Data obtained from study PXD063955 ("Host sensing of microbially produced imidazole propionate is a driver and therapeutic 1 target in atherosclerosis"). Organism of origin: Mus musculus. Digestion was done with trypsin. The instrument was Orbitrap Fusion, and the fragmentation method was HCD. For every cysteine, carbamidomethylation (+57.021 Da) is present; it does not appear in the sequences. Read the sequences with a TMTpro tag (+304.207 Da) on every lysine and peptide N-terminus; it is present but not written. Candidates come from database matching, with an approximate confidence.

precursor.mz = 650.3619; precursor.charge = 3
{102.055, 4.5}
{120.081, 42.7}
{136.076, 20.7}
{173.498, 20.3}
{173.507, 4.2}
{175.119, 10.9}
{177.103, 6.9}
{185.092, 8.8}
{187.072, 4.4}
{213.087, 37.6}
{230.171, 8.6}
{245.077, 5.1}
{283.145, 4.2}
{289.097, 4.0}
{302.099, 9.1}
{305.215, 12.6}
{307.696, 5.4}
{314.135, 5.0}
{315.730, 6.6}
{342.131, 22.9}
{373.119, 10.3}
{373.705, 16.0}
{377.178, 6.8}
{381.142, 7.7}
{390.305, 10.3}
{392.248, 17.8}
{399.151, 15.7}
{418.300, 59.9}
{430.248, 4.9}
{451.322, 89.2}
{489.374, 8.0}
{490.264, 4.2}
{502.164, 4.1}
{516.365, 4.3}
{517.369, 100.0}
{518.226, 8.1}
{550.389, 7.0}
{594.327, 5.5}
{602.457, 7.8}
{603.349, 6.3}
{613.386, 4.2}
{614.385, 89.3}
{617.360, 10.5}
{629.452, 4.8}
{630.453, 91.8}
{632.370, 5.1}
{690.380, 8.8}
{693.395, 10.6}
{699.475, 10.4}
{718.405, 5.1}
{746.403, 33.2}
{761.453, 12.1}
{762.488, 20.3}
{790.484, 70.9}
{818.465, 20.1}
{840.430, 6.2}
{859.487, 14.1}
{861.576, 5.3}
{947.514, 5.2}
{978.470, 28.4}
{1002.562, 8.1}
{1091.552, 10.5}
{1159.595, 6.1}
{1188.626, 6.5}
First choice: LVICPDEGFYK (0.99)
PTMs: only the fixed ones; Chemical formula: C78[13C]14H143N15[15N]4O24S; Error: +0.7 ppm; Explained intensity: 70%; Bonds covered: 8 of 10; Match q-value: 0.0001; Protein: NEDD8-conjugating enzyme Ubc12 (Ube2m, P61082); Location: 62-72
Assignments: 102.055 E immonium, 120.081 F immonium, 136.076 Y immonium, 185.092 internal PD-CO, 187.072 internal EG, 213.087 internal PD, 245.077 internal DE, 302.099 internal DEG, 305.215 tag ion, 307.696 y2^2, 342.131 internal PDE, 373.119 internal CPD, 390.305 a1, 399.151 internal PDEG, 418.300 b1, 451.322 y1, 489.374 a2, 502.164 internal CPDE, 517.369 b2, 602.457 a3, 614.385 y2, 630.453 b3, 761.453 y3, 762.488 a4, 790.484 b4, 947.514 y5, 1002.562 b6, 1159.595 y7, 1188.626 b8